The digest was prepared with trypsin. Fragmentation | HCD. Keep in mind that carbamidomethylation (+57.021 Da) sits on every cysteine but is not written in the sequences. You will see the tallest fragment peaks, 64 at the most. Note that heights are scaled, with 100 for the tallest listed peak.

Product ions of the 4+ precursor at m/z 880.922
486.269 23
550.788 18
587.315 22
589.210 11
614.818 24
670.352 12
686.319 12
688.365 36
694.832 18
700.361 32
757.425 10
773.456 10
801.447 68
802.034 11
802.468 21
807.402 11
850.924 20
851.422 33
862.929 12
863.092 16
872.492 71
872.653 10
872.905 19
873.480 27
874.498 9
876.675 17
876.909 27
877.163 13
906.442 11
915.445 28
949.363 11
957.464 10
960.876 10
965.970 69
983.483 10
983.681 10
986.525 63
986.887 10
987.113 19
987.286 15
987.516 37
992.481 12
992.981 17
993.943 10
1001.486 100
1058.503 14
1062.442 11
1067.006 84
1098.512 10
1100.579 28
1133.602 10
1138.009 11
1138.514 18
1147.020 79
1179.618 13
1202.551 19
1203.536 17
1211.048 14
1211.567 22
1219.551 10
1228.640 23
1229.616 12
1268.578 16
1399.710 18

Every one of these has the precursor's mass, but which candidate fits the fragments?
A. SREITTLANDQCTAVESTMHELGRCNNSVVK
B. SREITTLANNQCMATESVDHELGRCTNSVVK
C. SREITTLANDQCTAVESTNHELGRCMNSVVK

Option B: SREITTLANNQCMATESVDHELGRCTNSVVK.

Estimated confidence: 0.99
Explained peaks:
807.402	y7
1133.602	y10
1399.710	y12
700.361	y12++
850.924	y15++
915.445	y16++
965.970	y17++
1001.486	y18++
1067.006	y19++
1147.020	y20++
1211.048	y21++
486.269	b4
587.315	b5
688.365	b6
801.447	b7
872.492	b8
986.525	b9
1100.579	b10
550.788	b10++
1228.640	b11
614.818	b11++
694.832	b12++
906.442	y16-H2O++
957.464	y17-NH3++
992.481	y18-H2O++
992.981	y18-NH3++
1058.503	y19-NH3++
1138.009	y20-H2O++
1138.514	y20-NH3++
1202.551	y21-NH3++
670.352	b6-H2O
686.319	b12-NH3++
773.456	a7
851.422	y15++ isotope